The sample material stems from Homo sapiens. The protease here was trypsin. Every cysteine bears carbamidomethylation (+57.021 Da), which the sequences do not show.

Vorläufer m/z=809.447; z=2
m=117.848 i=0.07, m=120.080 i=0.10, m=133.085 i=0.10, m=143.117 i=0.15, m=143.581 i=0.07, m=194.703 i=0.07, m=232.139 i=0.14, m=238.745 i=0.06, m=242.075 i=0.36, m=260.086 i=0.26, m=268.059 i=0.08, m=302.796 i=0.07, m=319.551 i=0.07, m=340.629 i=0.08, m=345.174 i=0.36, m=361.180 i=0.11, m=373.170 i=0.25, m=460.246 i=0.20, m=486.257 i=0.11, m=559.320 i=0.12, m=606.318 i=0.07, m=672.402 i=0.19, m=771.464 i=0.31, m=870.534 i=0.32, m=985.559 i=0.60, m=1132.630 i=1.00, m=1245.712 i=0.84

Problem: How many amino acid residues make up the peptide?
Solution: Number of residues: 15.

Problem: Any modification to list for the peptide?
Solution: None to report.

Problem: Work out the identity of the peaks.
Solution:
1132.630,y10
1245.712,y11
985.559,y9
242.075,b3-18
345.174,a4
870.534,y8
771.464,y7
260.086,b3
373.170,b4
460.246,y4
672.402,y6
232.139,y2
559.320,y5
361.180,y3
486.257,b5
120.080,imm F

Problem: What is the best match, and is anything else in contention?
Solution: DSGILFDVVLVVEGR
Confidence in the match: 99%

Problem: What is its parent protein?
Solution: Kelch-like protein 22 (KLHL22, Q53GT1), residues 45 to 59.

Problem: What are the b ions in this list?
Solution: b3, b4 and b5.

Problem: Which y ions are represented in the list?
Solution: y2, y3, y4, y5, y6, y7, y8, y9, y10 and y11.